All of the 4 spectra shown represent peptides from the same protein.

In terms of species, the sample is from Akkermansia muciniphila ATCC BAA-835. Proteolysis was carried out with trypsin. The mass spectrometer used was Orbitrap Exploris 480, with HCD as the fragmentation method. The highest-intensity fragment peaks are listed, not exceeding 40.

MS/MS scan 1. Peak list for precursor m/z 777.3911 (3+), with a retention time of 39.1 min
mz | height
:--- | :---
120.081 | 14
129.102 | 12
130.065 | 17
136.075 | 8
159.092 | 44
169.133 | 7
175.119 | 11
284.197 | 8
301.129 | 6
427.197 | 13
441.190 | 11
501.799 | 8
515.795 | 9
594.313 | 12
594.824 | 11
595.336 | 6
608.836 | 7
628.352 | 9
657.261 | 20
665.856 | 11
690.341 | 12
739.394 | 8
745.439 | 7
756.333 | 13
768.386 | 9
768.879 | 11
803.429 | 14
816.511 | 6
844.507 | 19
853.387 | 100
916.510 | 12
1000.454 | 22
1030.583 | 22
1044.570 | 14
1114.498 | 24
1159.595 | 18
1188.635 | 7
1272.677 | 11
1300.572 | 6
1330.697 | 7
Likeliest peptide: IKRPSYVWWNFPVTDYCR 0.99
Labelled peaks:
- 853.387: y7
- 159.092: W immonium
- 1114.498: y9
- 1030.583: b8
- 1000.454: y8
- 657.261: y5
- 844.507: b7
- 120.081: F immonium
- 427.197: y7²⁺
- 756.333: y6
- 665.856: b10²⁺
- 441.190: y3
- 175.119: y1
- 515.795: b8²⁺
- 136.075: Y immonium
- 739.394: b11²⁺
- 608.836: b9²⁺
- 745.439: b6
- 1330.697: b10
- 301.129: int(WN)
- 1300.572: y10
- 816.511: a7

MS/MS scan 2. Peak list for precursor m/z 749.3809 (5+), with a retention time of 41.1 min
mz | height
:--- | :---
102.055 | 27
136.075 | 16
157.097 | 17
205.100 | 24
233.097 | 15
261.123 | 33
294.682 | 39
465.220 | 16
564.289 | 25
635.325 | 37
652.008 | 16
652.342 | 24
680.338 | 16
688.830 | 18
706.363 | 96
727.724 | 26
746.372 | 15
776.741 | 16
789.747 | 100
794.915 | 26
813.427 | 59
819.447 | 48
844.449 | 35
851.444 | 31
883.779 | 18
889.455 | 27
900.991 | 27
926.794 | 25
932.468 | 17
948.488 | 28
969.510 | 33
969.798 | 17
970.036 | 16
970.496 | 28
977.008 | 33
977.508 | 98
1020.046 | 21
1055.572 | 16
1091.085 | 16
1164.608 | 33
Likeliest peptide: AGQHAVAALEENNAGEAATHLVQATQALAAMDGISRR 0.99
Labelled peaks:
- 789.747: y23³⁺
- 706.363: b8
- 813.427: y24³⁺
- 819.447: b9
- 294.682: y5²⁺
- 635.325: b7
- 844.449: y16²⁺
- 851.444: y25³⁺
- 948.488: b10
- 970.496: b30³⁺
- 889.455: y26³⁺
- 900.991: y17²⁺
- 102.055: E immonium
- 727.724: y21³⁺
- 794.915: y15²⁺
- 564.289: b6
- 1020.046: y19²⁺
- 688.830: b14²⁺
- 932.468: y27³⁺
- 465.220: b5
- 1091.085: y21²⁺
- 1055.572: y20²⁺

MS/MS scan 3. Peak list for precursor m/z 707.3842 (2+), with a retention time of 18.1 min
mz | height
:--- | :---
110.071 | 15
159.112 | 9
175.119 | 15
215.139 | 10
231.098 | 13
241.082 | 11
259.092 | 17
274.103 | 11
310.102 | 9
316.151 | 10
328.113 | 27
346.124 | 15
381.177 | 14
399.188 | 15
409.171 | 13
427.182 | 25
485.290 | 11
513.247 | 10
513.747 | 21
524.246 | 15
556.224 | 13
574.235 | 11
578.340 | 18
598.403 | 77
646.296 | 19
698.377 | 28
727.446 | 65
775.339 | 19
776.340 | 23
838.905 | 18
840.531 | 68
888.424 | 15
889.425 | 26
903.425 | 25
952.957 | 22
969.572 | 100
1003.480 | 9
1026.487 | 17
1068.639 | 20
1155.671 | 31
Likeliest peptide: EESVEIEPVVKR 0.99
Labelled peaks:
- 969.572: y8
- 598.403: y5
- 840.531: y7
- 727.446: y6
- 1155.671: y10
- 698.377: precursor-H2O²⁺
- 328.113: b3-H2O
- 427.182: b4-H2O
- 1068.639: y9
- 578.340: y10²⁺
- 259.092: b2
- 346.124: b3
- 175.119: y1
- 231.098: a2
- 556.224: b5-H2O
- 485.290: y8²⁺
- 574.235: b5
- 241.082: b2-H2O
- 316.151: int(ESV)
Probably mixed in: ASDIHIEPMENR [z=2] - b3 274.103, b5 524.246, y5 646.296, y6 775.339, y7 888.424

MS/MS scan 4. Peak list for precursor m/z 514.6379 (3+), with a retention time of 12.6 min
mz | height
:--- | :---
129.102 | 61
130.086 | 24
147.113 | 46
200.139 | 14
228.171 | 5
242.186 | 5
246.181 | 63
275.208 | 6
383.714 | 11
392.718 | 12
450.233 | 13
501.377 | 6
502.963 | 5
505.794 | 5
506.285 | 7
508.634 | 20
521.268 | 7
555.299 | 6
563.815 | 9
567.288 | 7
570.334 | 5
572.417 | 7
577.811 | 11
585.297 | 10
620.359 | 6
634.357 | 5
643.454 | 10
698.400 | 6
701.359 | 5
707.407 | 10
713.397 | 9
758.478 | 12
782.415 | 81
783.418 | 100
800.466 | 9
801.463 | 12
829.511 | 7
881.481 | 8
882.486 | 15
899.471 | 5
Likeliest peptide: EGRIEKADAALLKK 0.99
Labelled peaks:
- 129.102: y1-H2O
- 147.113: y1
- 130.086: y1-NH3
- 508.634: precursor-H2O³⁺
- 450.233: b8²⁺
- 758.478: y7
- 392.718: b7²⁺
- 383.714: b7-H2O²⁺
- 577.811: b11²⁺
- 585.297: b5
- 643.454: y6
- 713.397: b6
- 829.511: y8
- 521.268: b10²⁺
- 572.417: y5
- 567.288: b5-H2O
- 275.208: y2
- 698.400: b13²⁺
- 501.377: y4
- 634.357: b12²⁺
Probably mixed in: NLSRVPDVK [z=2] - y2 246.181, b5 570.334, b7 782.415, y7 800.466, b8 881.481

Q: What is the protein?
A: Hyalurononglucosaminidase (Amuc_0052, B2ULA9).

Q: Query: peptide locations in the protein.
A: IKRPSYVWWNFPVTDYCR (329-346), EESVEIEPVVKR (439-450), EGRIEKADAALLKK (457-470), AGQHAVAALEENNAGEAATHLVQATQALAAMDGISRR (508-544).

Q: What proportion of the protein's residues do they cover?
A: Of the 953 residues in the protein, the peptides cover 81, or 8%.